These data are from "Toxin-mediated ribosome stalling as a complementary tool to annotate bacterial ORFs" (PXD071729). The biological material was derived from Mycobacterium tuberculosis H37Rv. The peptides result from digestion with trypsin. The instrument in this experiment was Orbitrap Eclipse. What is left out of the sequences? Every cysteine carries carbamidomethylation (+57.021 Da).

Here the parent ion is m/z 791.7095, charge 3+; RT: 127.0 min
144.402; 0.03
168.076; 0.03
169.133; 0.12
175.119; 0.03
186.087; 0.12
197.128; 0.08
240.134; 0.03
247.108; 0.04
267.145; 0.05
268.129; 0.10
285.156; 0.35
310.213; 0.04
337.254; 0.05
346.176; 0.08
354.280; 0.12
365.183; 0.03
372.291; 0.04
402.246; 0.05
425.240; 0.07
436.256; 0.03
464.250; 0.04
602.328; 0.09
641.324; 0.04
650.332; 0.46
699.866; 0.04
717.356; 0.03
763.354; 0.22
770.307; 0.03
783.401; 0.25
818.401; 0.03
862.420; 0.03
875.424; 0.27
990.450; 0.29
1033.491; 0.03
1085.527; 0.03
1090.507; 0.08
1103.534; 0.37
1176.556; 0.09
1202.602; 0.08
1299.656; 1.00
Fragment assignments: 175.12 y1 +R | 763.35 y8 | 862.42 y9 +V | 1033.49 y11 +GN | 1090.51 y12 +G | 875.42 y19^2 | 247.11 b2-18 | 346.18 b3-18
Proposed peptide: YTVYPGELSSSVGGNVGTNAGGMR
Reliability: 0.90
Monoisotopic mass: 2372.1067 Da
Bonds covered: 6 of 23
Protein: Uncharacterized FAD-linked oxidoreductase Rv2280 (Rv2280, P9WIT1)
Location: 128-151
Organism: Mycobacterium tuberculosis
Observed mass: 2372.107 Da
Looks chimeric with: QGVPVLDGTDAEGVAR/2 at m/z 792.41, with 186.09 b2 | 285.16 b3 | 402.25 y4 | 602.33 y6 | 717.36 y7 | 818.40 y8 | 990.45 y10 | 1103.53 y11 | 1202.60 y12 | 1299.66 y13